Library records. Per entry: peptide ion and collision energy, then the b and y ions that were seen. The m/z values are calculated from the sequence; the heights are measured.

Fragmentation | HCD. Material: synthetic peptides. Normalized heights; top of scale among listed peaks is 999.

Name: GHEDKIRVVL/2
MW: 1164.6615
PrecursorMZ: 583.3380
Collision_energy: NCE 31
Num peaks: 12
195.088 919 b2
324.130 320 b3
418.722 200 b7^2+
439.157 90 b4
468.257 150 b8^2+
486.340 110 y4
517.791 340 b9^2+
554.827 230 y9^2+
599.424 180 y5
727.519 240 y6
842.546 519 y7
971.588 999 y8

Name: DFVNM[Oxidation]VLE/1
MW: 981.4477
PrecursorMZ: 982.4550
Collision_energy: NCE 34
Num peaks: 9
148.060 80 y1
261.145 120 y2
263.103 679 b2
362.171 350 b3
476.214 460 b4
507.248 50 y4
623.249 999 b5
722.318 140 b6
835.402 30 b7

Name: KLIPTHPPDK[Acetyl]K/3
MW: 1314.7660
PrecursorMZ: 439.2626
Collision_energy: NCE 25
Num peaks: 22
147.113 50 y1
242.186 50 b2
313.679 949 y5^2+
317.218 370 y2
345.719 140 b6^2+
355.270 120 b3
382.208 120 y6^2+
394.245 10 b7^2+
432.245 10 y3
432.732 40 y7^2+
481.259 999 y8^2+
500.285 180 b9^2+
529.298 230 y4
537.801 629 y9^2+
553.371 90 b5
585.338 30 b10^2+
594.343 270 y10^2+
626.351 719 y5
690.430 250 b6
763.410 60 y6
864.457 20 y7
961.510 160 y8

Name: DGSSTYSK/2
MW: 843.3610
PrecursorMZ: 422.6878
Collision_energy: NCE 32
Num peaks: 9
147.113 599 y1
173.056 629 b2
234.145 999 y2
260.088 130 b3
397.208 649 y3
498.256 519 y4
585.288 819 y5
672.320 549 y6
729.341 190 y7

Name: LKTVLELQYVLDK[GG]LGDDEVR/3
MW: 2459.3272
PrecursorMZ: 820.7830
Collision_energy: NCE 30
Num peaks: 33
175.119 110 y1
242.186 290 b2
274.187 100 y2
343.234 90 b3
403.230 70 y3
442.302 90 b4
518.257 130 y4
523.267 120 y8^2+
555.386 60 b5
580.781 140 y9^2+
633.284 100 y5
637.323 100 y10^2+
684.429 130 b6
686.857 50 y11^2+
690.305 999 y6
768.389 80 y12^2+
797.513 80 b7
803.389 639 y7
829.480 110 b13^2+
886.022 40 b14^2+
888.960 90 y14^2+
925.572 140 b8
953.481 160 y15^2+
1010.023 170 y16^2+
1045.527 240 y8
1088.635 190 b9
1110.081 270 y18^2+
1160.554 390 y9
1187.703 190 b10
1273.638 370 y10
1372.707 130 y11
1415.814 50 b12
1535.770 120 y12

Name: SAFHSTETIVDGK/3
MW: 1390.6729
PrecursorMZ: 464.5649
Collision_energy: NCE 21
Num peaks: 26
147.113 20 y1
159.076 150 b2
204.134 300 y2
209.618 60 y4^2+
266.160 110 y5^2+
316.145 20 b6^2+
316.684 140 y6^2+
319.161 230 y3
380.667 170 b7^2+
418.230 999 y4
431.190 210 b8^2+
443.204 40 b4
487.733 50 b9^2+
530.236 20 b5
531.314 380 y5
537.267 10 b10^2+
543.775 30 y10^2+
594.780 10 b11^2+
617.309 380 y11^2+
631.283 80 b6
632.361 390 y6
652.828 70 y12^2+
760.326 230 b7
861.374 280 b8
949.484 20 y9
974.458 60 b9

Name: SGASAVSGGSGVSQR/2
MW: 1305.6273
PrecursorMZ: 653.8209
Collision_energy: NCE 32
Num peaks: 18
145.061 60 b2
175.119 50 y1
216.098 90 b3
303.130 70 b4
303.178 20 y2
374.167 200 b5
390.210 70 y3
473.235 90 b6
489.278 10 y4
546.299 50 y5
560.267 20 b7
633.331 40 y6
690.353 100 y7
747.374 380 y8
834.406 999 y9
933.475 340 y10
1004.512 120 y11
1091.544 50 y12

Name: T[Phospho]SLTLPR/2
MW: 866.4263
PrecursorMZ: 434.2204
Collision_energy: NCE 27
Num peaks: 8
175.119 20 y1
272.172 120 y2
300.197 40 y5^2+
343.713 20 y6^2+
382.137 10 b3
486.303 999 y4
599.388 200 y5
686.420 340 y6

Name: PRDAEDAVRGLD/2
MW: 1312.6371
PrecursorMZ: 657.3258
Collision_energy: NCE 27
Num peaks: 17
134.045 40 y1
247.129 30 y2
254.161 290 b2
369.188 190 b3
460.251 60 y4
505.754 340 b9^2+
534.265 50 b10^2+
569.268 150 b5
590.807 789 b11^2+
608.799 70 y11^2+
630.357 909 y6
684.295 999 b6
745.384 160 y7
755.332 70 b7
854.400 80 b8
945.464 170 y9
1060.491 330 y10